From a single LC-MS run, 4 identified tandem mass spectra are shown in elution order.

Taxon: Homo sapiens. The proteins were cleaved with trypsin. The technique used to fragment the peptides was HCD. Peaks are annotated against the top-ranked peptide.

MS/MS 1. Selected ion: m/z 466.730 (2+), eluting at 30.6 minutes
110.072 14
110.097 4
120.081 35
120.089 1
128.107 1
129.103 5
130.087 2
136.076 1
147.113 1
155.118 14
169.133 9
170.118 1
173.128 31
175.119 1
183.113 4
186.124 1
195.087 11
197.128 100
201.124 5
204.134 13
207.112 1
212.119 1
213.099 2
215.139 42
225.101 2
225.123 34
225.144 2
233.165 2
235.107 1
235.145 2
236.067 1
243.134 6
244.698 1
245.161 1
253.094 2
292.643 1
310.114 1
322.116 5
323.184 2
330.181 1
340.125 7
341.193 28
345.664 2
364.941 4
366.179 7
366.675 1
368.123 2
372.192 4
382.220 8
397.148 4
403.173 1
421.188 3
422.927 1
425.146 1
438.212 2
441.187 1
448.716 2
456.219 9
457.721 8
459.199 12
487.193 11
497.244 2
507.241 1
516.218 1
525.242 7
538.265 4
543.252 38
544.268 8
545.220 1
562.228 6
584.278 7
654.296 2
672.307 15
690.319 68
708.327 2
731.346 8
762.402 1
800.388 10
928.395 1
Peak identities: 147.113 = y1 +K | 204.134 = y2 +G | 341.193 = y3 +H | 456.219 = y4 +D | 543.252 = y5 +S | 690.319 = y6 +F | 345.664 = y6²⁺ | 243.134 = b2 +[+42.0106]-SL | 129.103 = y1-H2O | 130.087 = y1-NH3 | 186.124 = y2-H2O | 323.184 = y3-H2O | 438.212 = y4-H2O | 525.242 = y5-H2O | 672.307 = y6-H2O | 225.123 = b2-H2O | 372.192 = b3-H2O | 215.139 = a2 | 457.721 = precursor-H2O²⁺ | 195.087 = int. HG | 207.112 = int. FS-CO | 235.107 = int. FS | 253.094 = int. DH | 310.114 = int. DHG | 322.116 = int. SDH-H2O | 340.125 = int. SDH | 397.148 = int. SDHG | 487.193 = int. FSDH | 110.072 = immonium H | 120.081 = immonium F
Candidates: {"[+42.0106]-SLFSDHGK": 0.90}

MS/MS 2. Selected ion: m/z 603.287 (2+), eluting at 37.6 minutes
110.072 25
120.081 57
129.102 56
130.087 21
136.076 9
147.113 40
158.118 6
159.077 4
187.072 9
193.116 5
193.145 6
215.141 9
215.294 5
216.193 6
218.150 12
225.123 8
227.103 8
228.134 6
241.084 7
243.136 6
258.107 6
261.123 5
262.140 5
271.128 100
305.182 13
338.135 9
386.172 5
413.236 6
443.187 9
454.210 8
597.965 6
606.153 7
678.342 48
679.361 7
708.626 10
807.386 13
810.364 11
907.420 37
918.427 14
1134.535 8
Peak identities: 147.113 = y1 +K | 218.150 = y2 +A | 305.182 = y3 +S | 678.342 = y6 +PEF | 807.386 = y7 +E | 271.128 = b2 +[+42.0106]-DL | 129.102 = y1-H2O | 130.087 = y1-NH3 | 918.427 = y8-NH3 | 243.136 = a2 | 159.077 = int. SA | 227.103 = int. EP | 258.107 = int. QE | 120.081 = immonium F
Candidates: {"[+42.0106]-DLQEPEFSAK": 0.99}

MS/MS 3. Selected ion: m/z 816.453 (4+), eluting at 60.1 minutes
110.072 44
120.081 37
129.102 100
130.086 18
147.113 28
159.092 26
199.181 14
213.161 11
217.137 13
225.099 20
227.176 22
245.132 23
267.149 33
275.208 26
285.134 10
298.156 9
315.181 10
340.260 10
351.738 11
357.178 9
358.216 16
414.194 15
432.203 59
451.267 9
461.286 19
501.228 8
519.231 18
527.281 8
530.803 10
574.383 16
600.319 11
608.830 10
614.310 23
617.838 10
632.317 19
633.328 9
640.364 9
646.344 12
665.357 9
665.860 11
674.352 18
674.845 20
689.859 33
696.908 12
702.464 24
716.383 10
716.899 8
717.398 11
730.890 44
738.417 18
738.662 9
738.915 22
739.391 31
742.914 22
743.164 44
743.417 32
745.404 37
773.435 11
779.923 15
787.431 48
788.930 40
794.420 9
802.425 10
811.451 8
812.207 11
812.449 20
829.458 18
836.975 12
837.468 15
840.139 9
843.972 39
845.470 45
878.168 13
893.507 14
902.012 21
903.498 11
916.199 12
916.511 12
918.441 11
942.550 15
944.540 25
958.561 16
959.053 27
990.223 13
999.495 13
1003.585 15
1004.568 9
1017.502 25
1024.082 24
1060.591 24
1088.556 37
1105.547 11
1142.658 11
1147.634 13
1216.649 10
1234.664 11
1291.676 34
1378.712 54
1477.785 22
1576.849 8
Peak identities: 147.113 = y1 +K | 275.208 = y2 +K | 461.286 = y3 +W | 702.464 = y5 +KL | 351.738 = y5²⁺ | 1003.585 = y7 +WD | 1060.591 = y8 +G | 530.803 = y8²⁺ | 1147.634 = y9 +S | 1234.664 = y10 +S | 617.838 = y10²⁺ | 1291.676 = y11 +G | 646.344 = y11²⁺ | 1378.712 = y12 +S | 689.859 = y12²⁺ | 1477.785 = y13 +V | 739.391 = y13²⁺ | 1576.849 = y14 +V | 788.930 = y14²⁺ | 845.470 = y15²⁺ +I | 902.012 = y16²⁺ +I | 958.561 = y17²⁺ +L | 1024.082 = y18²⁺ +M | 840.139 = y23³⁺ | 944.540 = y26³⁺ +SLL | 990.223 = y27³⁺ +H | 742.914 = y27⁴⁺ | 432.203 = b3 +FFH | 519.231 = b4 +S | 632.317 = b5 +L | 745.404 = b6 +L | 802.425 = b7 +G | 1017.502 = b9 +TN | 1088.556 = b10 +A | 1216.649 = b11 +K | 608.830 = b11²⁺ | 674.352 = b12²⁺ +M | 730.890 = b13²⁺ +L | 787.431 = b14²⁺ +I | 843.972 = b15²⁺ +I | 893.507 = b16²⁺ +V | 129.102 = y1-H2O | 130.086 = y1-NH3 | 779.923 = y14-H2O²⁺ | 414.194 = b3-H2O | 501.228 = b4-H2O | 614.310 = b5-H2O | 999.495 = b9-H2O | 600.319 = b11-NH3²⁺ | 267.149 = a2 | 812.207 = precursor-NH3⁴⁺ | 199.181 = int. LL-CO | 213.161 = int. IV | 217.137 = int. ML-CO | 225.099 = int. HS | 227.176 = int. LL | 245.132 = int. ML | 285.134 = int. FH | 315.181 = int. WK | 340.260 = int. LII | 358.216 = int. MLI | 451.267 = int. HSLL | 110.072 = immonium H | 120.081 = immonium F | 159.092 = immonium W | 743.164 = y27⁴⁺ iso1 | 743.417 = y27⁴⁺ iso2
Candidates: {"FFHSLLGTNAKMLIIVVSGSSGWDKLWKK": 0.99}

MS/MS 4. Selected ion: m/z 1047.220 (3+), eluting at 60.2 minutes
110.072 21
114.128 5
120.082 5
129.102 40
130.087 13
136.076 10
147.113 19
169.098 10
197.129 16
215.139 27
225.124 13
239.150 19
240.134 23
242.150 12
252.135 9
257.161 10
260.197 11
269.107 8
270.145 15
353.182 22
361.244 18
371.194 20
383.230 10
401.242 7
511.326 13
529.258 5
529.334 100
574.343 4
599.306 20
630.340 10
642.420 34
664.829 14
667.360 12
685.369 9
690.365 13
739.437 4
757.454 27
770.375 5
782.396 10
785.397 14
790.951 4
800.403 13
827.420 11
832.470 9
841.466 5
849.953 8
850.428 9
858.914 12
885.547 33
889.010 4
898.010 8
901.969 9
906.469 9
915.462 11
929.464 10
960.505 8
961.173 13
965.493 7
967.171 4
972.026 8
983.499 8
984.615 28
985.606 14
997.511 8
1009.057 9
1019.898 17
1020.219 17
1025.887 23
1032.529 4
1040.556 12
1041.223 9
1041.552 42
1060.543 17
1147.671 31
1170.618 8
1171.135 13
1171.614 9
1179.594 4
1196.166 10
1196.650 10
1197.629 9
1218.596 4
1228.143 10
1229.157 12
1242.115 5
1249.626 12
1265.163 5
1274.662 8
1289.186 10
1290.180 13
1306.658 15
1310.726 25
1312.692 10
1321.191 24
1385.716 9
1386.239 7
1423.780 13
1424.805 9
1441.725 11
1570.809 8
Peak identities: 147.113 = y1 +K | 260.197 = y2 +L | 361.244 = y3 +T | 529.334 = y5 +PA | 642.420 = y6 +I | 757.454 = y7 +D | 885.547 = y8 +K | 984.615 = y9 +V | 1147.671 = y10 +Y | 574.343 = y10²⁺ | 1310.726 = y11 +Y | 849.953 = y14²⁺ +QM[+15.9949]L | 972.026 = y16²⁺ +MI | 1040.556 = y17²⁺ +H | 1170.618 = y19²⁺ +FI | 1228.143 = y20²⁺ +D | 1321.191 = y21²⁺ +W | 371.194 = b3 +ELQ | 685.369 = b5 +KW | 800.403 = b6 +D | 1060.543 = b8 +FI | 599.306 = b9²⁺ +H | 664.829 = b10²⁺ +M | 1441.725 = b11 +I | 785.397 = b12²⁺ +Q | 858.914 = b13²⁺ +M[+15.9949] | 915.462 = b14²⁺ +L | 1249.626 = b19²⁺ | 129.102 = y1-H2O | 130.087 = y1-NH3 | 511.326 = y5-H2O | 739.437 = y7-H2O | 1289.186 = y21-CH4SO²⁺ | 1312.692 = y21-NH3²⁺ | 225.124 = b2-H2O | 353.182 = b3-H2O | 667.360 = b5-H2O | 782.396 = b6-H2O | 929.464 = b7-H2O | 1179.594 = b9-H2O | 906.469 = b14-H2O²⁺ | 215.139 = a2 | 1025.887 = precursor-CH4SO³⁺ | 1041.223 = precursor-H2O³⁺ | 1041.552 = precursor-NH3³⁺ | 169.098 = int. PA | 242.150 = int. LQ | 252.135 = int. PAT-H2O | 257.161 = int. QK | 269.107 = int. HM | 270.145 = int. PAT | 383.230 = int. IPAT | 529.258 = int. FIHM | 110.072 = immonium H | 120.082 = immonium F | 136.076 = immonium Y
Candidates: {"ELQKWDFIHMIQM[+15.9949]LYYVKDIPATLK": 0.99}